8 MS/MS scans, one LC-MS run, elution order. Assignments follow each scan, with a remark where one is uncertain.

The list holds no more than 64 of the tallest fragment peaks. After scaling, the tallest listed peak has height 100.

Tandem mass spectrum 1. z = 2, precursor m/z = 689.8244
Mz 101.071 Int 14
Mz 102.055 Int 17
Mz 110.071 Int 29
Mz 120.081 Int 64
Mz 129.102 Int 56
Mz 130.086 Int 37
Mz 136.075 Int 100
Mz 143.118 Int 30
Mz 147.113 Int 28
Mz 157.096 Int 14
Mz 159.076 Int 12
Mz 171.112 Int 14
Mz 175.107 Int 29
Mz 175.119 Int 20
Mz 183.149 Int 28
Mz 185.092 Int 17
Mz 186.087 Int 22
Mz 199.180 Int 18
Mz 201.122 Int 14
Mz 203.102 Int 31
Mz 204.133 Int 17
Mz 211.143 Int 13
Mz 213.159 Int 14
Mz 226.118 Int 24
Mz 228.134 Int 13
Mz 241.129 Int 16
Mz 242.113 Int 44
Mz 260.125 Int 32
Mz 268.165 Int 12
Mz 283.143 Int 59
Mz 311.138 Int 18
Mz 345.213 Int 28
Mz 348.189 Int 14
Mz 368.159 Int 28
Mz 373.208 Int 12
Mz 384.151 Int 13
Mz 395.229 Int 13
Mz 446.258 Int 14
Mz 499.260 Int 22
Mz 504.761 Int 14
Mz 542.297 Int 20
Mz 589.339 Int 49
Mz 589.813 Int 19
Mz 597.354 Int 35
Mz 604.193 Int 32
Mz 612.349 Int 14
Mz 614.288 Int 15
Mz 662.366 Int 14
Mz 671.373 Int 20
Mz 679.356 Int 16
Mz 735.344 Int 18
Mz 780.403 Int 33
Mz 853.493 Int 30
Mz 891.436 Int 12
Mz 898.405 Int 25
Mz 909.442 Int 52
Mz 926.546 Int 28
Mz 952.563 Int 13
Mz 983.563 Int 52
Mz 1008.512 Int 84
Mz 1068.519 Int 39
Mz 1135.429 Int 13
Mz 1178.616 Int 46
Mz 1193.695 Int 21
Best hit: FYGLYC[+57.0215]VQSGGK [99%]
Ion assignments:
101.07	imm(Q)
120.08	imm(F)
129.10	y1-H2O
130.09	y1-NH3
136.08	imm(Y)
147.11	y1
204.13	y2
283.14	a2
311.14	b2
348.19	y4
368.16	b3
735.34	y7
898.41	y8
1068.52	y10

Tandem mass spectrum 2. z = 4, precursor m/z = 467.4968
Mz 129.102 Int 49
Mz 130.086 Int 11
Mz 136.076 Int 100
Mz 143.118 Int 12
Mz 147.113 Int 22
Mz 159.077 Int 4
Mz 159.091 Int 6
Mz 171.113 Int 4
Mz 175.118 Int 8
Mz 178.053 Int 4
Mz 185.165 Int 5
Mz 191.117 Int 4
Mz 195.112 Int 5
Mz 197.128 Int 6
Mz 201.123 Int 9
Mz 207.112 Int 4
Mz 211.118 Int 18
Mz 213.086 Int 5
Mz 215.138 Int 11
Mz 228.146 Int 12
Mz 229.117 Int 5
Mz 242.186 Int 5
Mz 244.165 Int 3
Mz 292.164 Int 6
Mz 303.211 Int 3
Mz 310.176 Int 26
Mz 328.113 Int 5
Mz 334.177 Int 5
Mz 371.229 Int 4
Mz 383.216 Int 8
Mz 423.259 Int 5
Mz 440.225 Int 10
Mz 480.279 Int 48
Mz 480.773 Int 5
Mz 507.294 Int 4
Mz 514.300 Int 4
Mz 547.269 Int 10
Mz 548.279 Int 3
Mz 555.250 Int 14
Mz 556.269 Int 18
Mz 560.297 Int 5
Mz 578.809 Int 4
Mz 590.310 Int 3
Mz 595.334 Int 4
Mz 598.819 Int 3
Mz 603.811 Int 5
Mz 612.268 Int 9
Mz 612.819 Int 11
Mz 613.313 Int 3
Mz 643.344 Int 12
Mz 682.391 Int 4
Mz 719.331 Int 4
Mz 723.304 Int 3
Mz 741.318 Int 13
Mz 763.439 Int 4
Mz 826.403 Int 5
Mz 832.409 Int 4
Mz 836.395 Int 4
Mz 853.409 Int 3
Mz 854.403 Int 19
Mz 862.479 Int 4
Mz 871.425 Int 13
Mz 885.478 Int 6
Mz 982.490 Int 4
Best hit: ARPDDGELKELYGLYK [99%]
Ion assignments:
129.10	y1-H2O
130.09	y1-NH3
136.08	imm(Y)
143.12	int(GL-CO)
147.11	y1
171.11	int(GL)
211.12	b2-NH3
213.09	int(PD)
228.15	b2
242.19	int(LK)
292.16	y2-H2O
310.18	y2
328.11	int(PDD)
334.18	int(LYG)
371.23	int(ELK)
423.26	y3
440.23	b4
480.28	y4
507.29	y8 2+
547.27	y14 3+
555.25	b5
556.27	b10 2+
603.81	b11-H2O 2+
612.27	b6
612.82	b11 2+
643.34	y5
723.30	b7-H2O
741.32	b7
826.40	a8
836.40	b8-H2O
854.40	b8
885.48	y7
982.49	b9

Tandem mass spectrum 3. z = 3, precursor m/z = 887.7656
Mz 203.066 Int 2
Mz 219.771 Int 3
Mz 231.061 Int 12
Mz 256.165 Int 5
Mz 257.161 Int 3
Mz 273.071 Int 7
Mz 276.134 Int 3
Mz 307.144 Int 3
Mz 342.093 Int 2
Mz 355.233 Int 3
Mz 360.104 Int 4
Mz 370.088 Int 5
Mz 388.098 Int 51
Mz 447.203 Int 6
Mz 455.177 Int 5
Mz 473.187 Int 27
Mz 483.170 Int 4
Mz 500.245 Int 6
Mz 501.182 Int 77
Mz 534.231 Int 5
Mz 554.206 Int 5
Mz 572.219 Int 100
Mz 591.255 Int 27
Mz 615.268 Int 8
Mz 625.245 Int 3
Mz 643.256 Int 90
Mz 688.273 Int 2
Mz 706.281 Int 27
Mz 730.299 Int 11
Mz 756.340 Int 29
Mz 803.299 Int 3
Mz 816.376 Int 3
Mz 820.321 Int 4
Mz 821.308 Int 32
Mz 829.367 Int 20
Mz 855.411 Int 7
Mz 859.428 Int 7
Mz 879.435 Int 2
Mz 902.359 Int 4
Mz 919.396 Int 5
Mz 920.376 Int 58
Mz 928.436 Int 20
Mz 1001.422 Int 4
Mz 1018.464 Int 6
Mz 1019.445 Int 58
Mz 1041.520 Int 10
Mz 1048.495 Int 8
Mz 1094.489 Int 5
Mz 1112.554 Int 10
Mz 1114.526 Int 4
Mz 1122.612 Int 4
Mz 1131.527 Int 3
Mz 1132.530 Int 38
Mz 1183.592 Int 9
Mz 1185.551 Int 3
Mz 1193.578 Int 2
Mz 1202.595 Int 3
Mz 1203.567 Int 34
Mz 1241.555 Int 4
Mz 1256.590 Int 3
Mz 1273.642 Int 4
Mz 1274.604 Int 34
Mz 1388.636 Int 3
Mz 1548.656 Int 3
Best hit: FQDDPDGLHQLDGTPLTAEDIVHK [60%]
Ion assignments:
276.13	b2
1122.61	y10
1131.53	b21-NH3 2+
1193.58	y22 2+

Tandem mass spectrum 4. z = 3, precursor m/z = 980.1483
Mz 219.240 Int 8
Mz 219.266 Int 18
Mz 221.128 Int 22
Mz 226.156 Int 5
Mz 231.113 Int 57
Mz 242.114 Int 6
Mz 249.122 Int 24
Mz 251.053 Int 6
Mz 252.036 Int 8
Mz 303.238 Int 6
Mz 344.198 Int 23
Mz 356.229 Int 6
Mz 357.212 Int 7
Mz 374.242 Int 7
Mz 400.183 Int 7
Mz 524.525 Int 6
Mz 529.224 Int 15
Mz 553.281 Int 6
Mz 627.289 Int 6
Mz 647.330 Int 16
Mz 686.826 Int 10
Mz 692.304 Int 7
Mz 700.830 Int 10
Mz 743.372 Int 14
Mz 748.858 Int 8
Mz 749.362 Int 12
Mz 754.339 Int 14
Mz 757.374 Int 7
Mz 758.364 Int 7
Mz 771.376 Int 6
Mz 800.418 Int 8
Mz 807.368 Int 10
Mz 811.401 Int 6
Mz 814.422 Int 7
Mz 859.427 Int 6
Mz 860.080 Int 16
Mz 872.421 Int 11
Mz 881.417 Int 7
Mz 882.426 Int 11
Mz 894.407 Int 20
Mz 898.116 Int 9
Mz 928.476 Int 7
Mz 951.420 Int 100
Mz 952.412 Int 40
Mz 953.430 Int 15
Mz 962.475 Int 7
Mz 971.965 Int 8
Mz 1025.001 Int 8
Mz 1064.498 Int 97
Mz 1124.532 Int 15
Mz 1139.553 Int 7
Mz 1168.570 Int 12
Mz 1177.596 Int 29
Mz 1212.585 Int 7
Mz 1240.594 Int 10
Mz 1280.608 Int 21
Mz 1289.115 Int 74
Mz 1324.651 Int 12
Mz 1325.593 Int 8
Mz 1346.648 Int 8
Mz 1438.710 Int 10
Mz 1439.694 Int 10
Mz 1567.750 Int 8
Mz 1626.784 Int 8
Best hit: FTLPGSGTEGPAKQENFILGSC[+57.0215]GTDQVK [99%]
Ion assignments:
221.13	a2
231.11	b2-H2O
242.11	int(PGS)
249.12	b2
344.20	b3-H2O
356.23	y3-H2O
357.21	y3-NH3
374.24	y3
400.18	int(PGSGT)
529.22	int(PGSGTE)
647.33	y6
743.37	b8-H2O
807.37	y7
872.42	b9-H2O
881.42	b17 2+
894.41	y8
951.42	y9
1025.00	y19 2+
1064.50	y10
1168.57	y22 2+
1177.60	y11
1240.59	y24 2+
1280.61	y25-NH3 2+
1289.12	y25 2+
1324.65	y12
1438.71	y13
1567.75	y14

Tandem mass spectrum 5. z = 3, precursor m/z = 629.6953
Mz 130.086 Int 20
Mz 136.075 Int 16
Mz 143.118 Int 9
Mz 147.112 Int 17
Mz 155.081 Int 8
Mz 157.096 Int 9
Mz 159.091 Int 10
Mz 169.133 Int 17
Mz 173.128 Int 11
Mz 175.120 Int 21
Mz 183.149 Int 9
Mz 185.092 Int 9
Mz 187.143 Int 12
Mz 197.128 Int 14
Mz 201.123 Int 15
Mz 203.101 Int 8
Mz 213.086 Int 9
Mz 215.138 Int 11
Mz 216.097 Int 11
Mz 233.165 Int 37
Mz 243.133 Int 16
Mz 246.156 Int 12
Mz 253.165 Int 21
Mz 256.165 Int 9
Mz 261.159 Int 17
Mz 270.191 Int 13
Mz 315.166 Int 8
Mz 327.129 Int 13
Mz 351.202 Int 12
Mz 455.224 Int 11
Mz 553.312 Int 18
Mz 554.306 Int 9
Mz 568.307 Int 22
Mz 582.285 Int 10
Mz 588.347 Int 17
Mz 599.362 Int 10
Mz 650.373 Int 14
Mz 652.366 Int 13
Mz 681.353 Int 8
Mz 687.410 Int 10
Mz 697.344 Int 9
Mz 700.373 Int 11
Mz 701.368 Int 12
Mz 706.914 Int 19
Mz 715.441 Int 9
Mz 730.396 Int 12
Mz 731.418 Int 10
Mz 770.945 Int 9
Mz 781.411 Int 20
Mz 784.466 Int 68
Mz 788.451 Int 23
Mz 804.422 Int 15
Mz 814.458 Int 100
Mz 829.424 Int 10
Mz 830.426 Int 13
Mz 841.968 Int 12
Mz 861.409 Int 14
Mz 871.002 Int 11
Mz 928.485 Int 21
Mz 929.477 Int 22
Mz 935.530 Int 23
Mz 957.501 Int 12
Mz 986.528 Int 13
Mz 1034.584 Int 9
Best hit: DKAGYVGLVTVPVATLAGR [90%]
Ion assignments:
136.08	imm(Y)
175.12	y1
315.17	b3
588.35	y6
650.37	b13 2+
687.41	y7
784.47	y8
804.42	b8
986.53	b10-H2O

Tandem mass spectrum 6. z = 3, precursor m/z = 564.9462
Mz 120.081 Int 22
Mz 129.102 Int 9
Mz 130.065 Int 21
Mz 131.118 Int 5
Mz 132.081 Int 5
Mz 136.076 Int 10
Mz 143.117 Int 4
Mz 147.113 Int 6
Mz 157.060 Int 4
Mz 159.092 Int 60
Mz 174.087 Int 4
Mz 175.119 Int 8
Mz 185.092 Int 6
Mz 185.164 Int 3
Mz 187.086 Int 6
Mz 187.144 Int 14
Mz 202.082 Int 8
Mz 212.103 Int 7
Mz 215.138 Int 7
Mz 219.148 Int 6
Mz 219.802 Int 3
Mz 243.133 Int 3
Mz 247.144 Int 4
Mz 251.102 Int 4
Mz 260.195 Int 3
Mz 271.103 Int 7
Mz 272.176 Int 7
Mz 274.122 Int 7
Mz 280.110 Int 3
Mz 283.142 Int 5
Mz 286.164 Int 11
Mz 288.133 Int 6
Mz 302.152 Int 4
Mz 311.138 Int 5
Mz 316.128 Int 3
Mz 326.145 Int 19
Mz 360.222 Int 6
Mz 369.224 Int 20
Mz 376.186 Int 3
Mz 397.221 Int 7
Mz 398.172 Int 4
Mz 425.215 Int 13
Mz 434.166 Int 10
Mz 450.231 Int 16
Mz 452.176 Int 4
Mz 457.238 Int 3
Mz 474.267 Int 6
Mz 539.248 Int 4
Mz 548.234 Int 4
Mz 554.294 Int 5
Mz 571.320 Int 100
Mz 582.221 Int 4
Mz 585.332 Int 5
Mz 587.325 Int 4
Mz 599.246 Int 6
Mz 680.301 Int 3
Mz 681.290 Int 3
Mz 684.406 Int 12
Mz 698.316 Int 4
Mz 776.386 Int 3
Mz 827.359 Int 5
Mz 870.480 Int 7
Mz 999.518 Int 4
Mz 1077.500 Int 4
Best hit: [+42.0106]-AAAPPSYC[+57.0215]FVAFPPR [90%]
Ion assignments:
120.08	imm(F)
136.08	imm(Y)
175.12	y1
185.09	b2
272.18	y2
369.22	y3
450.23	b5
587.33	y5

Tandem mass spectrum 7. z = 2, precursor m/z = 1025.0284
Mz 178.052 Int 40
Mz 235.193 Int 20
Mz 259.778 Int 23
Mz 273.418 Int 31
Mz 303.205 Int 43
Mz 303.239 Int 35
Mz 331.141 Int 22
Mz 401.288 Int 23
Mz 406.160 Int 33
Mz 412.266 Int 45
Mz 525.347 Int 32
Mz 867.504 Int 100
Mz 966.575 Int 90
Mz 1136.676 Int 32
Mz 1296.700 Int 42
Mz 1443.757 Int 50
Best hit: ISFEEFC[+57.0215]AVVGGLDIHKK [90%]
Ion assignments:
331.14	int(C[+57.0215]AV)
406.16	int(FEE)
412.27	y3
525.35	y4
867.50	y8
966.58	y9
1136.68	y11
1296.70	y12
1443.76	y13

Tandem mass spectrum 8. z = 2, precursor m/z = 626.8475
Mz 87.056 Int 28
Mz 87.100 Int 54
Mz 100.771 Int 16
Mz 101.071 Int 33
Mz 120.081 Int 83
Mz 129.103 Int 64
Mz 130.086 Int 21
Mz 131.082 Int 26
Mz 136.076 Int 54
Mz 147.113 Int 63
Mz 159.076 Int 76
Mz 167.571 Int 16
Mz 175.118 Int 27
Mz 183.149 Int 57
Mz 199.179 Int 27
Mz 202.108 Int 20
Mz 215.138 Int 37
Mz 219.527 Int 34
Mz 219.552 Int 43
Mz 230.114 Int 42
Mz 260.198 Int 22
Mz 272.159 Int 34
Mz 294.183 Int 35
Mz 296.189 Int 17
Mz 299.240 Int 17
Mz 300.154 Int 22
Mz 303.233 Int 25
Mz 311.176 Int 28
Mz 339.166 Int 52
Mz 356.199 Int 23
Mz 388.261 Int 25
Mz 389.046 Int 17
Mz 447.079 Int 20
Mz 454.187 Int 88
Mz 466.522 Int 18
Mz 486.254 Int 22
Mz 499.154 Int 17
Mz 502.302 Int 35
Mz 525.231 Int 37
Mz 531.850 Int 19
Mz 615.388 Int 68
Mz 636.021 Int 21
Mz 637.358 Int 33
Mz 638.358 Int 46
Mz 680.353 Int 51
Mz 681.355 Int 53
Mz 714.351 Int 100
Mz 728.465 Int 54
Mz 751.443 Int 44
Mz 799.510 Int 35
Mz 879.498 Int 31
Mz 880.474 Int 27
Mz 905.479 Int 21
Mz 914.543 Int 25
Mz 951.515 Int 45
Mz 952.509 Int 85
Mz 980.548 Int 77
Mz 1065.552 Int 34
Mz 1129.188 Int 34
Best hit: [-17.0265]-QNLDALLNQLK [99%]
Ion assignments:
87.06	imm(N)
101.07	imm(Q)
129.10	y1-H2O
130.09	y1-NH3
147.11	y1
260.20	y2
311.18	a3
339.17	b3
388.26	y3
454.19	b4
502.30	y4
525.23	b5
615.39	y5
728.47	y6
799.51	y7
914.54	y8

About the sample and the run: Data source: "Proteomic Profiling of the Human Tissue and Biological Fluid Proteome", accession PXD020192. Species: Homo sapiens. Label-free LC-MS/MS profiling of the normal human proteome across histologically normal tissues and organs collected at autopsy, combined with biological fluid data from healthy individuals. Tissues were pooled by tissue type and processed in duplicate; the runs here cover two brain regions. Pulverized frozen autopsy tissue extracted with 0.2% RapiGest in ammonium bicarbonate, pooled by tissue type, reduced with DTT, alkylated with iodoacetamide, trypsin digested; label-free LC-MS/MS on Q Exactive HF-X. The sample: material: frontal cortex; clinical group: normal. Peptides were produced with trypsin as the protease. Fragmentation | HCD.